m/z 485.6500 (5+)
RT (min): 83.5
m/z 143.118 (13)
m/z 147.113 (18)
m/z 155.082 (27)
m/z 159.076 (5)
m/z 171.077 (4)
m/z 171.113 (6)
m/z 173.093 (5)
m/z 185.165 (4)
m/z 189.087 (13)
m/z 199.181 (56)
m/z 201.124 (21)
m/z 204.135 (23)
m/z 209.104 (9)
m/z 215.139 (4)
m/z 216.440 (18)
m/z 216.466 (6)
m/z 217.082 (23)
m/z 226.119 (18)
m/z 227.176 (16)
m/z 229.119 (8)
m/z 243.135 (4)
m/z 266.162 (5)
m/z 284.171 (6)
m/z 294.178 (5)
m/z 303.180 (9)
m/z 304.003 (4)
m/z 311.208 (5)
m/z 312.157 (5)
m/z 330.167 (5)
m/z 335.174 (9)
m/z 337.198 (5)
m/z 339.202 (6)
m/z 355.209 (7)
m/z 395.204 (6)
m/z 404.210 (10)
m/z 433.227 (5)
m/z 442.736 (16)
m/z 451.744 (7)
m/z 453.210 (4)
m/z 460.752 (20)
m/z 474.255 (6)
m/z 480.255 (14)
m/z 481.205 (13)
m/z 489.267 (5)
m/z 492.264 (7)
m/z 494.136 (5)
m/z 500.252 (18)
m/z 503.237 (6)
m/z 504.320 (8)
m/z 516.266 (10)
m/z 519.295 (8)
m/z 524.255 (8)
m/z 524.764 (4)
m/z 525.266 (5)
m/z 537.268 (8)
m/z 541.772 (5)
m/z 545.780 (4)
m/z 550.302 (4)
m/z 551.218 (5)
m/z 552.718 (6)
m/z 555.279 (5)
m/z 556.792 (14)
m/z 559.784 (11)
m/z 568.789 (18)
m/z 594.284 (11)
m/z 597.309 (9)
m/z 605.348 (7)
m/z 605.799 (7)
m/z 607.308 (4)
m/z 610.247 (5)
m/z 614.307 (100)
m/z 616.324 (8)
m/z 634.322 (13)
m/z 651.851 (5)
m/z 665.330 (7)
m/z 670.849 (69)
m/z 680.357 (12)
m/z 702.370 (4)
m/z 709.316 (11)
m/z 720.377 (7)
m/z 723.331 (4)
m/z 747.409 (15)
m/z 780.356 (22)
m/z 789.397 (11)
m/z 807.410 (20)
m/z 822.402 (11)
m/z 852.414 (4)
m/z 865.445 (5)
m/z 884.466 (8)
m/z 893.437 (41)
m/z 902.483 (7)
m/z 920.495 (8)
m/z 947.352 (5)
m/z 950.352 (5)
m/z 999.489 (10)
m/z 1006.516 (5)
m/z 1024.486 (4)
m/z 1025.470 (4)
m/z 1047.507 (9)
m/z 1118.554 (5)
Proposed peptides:
#1 AVEHLDDLPGALSE(+57.02)LSDLHAHK (leaning)
Neutral mass: 2423.214 Da
Identified fragments: {"143.118": "a2+", "147.113": "y1+", "171.113": "b2+", "226.119": "internal PGA", "266.162": "y2-H2O+", "284.171": "y2+", "303.180": "y5++", "337.198": "y3-H2O+", "339.202": "internal LPGA", "355.209": "y3+", "395.204": "y7-H2O++", "404.210": "y7++", "451.744": "y8-H2O++", "453.210": "internal SDLH", "460.752": "y8++", "474.255": "y4-H2O+", "481.205": "internal HLDD", "492.264": "y4+", "524.255": "b10++", "550.302": "b5+", "559.784": "b11++", "597.309": "y10++", "605.348": "y5+", "607.308": "b12-H2O++", "616.324": "b12++", "665.330": "b6+", "680.357": "y12-H2O++", "702.370": "y6-H2O+", "720.377": "y6+", "780.356": "b7+", "789.397": "y7-H2O+", "807.410": "y7+", "865.445": "a8+", "893.437": "b8+", "902.483": "y8-H2O+", "920.495": "y8+", "1047.507": "b10+", "1118.554": "b11+"}

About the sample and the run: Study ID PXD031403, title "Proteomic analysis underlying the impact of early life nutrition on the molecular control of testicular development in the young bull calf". Origin (species): Bos taurus. Experimental condition: material: testes parenchyma. The proteins were cleaved with trypsin. Instrument: Q Exactive (fragmentation by HCD).